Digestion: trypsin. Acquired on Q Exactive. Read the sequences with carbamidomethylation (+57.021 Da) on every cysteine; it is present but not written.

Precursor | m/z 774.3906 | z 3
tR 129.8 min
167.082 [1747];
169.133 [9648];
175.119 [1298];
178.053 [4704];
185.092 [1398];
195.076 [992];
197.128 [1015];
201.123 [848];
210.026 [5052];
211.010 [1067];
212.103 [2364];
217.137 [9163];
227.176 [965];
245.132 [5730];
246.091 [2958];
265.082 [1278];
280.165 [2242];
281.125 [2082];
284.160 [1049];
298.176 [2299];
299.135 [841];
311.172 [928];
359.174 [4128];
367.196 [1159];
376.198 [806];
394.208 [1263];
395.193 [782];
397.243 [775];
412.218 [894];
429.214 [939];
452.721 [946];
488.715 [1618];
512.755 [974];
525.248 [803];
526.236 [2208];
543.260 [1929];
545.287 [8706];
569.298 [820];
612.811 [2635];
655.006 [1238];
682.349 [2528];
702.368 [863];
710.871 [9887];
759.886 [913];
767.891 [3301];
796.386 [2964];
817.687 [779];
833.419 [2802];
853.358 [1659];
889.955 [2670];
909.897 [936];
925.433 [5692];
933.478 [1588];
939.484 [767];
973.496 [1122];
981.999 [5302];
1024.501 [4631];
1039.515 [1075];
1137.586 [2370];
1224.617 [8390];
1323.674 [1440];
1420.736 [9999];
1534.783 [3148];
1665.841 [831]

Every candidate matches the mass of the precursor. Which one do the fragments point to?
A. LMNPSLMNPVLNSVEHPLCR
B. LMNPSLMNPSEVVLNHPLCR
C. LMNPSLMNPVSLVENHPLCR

The answer is C, LMNPSLMNPVSLVENHPLCR. Number of matched b and y ions: 18 for A, 17 for B and 24 for C.

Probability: 0.99
Labelled peaks:
- y1, 175.119
- y4, 545.287
- y5, 682.349
- y6, 796.386
- y7, 925.433
- y8, 1024.501
- y8^2+, 512.755
- y9, 1137.586
- y9^2+, 569.298
- y10, 1224.617
- y10^2+, 612.811
- y11, 1323.674
- y12, 1420.736
- y12^2+, 710.871
- y13, 1534.783
- y13^2+, 767.891
- y14, 1665.841
- y14^2+, 833.419
- y15^2+, 889.955
- y16^2+, 933.478
- y17^2+, 981.999
- y17^3+, 655.006
- b2, 245.132
- b3, 359.174
- b5, 543.260
- y12-NH3^2+, 702.368
- y17-NH3^2+, 973.496
- b5-H2O, 525.248
- b5-NH3, 526.236
- a2, 217.137
- internal-PS-H2O, 167.082
- internal-PV-CO, 169.133
- internal-PS, 185.092
- internal-PV, 197.128
- internal-SL, 201.123
- internal-NP, 212.103
- internal-MN, 246.091
- internal-PSL-H2O, 280.165
- internal-NPS-H2O, 281.125
- internal-PVS, 284.160
- internal-PSL, 298.176
- internal-NPS, 299.135
- internal-NPV, 311.172
- internal-PVSL, 397.243
- internal-NPSL, 412.218
- internal-PSLM, 429.214